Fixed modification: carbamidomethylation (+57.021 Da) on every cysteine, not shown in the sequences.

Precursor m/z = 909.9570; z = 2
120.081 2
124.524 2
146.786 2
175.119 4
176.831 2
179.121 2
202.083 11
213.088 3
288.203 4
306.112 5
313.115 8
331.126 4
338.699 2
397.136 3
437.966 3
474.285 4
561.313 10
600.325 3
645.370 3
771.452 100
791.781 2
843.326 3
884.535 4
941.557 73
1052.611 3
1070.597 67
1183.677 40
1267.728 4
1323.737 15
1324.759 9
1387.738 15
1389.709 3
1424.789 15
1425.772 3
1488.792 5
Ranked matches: {"NSETGM(+15.99)LEGLPLSWLR": 0.99}
Mods: oxidation on M6
Theoretical neutral mass: 1817.8982 Da
Explained intensity: 88%
Backbone bonds with an ion: 12 of 15
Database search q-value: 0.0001
Protein: non-specific serine/threonine protein kinase (LOC113505822, A0A7E5WUE4)
Position in protein: 44-59
Organism: Trichoplusia ni
Observed mass: 1817.899 Da
Annotation: 175.119 -> y1; 202.083 -> b2; 288.203 -> y2; 306.112 -> int(TGM(+15.99)); 313.115 -> b3-H2O; 331.126 -> b3; 474.285 -> y3; 561.313 -> y4; 771.452 -> y6; 884.535 -> y7; 941.557 -> y8; 1070.597 -> y9; 1183.677 -> y10; 1323.737 -> y12-CH4SO; 1387.738 -> y12; 1424.789 -> y13-CH4SO; 1488.792 -> y13

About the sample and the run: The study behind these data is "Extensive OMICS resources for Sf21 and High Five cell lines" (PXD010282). The study's record names Spodoptera frugiperda and Trichoplusia ni. Recorded for this sample: strain: High Five; material: cells; extract: tryptic peptides, high pH reversed-phase prefractionated; method: MaxQuant Andromeda peak list, HCD FTMS. The protein sample was treated with trypsin for digestion. Fragments with a clear isotope pattern were recalculated as singly charged ions.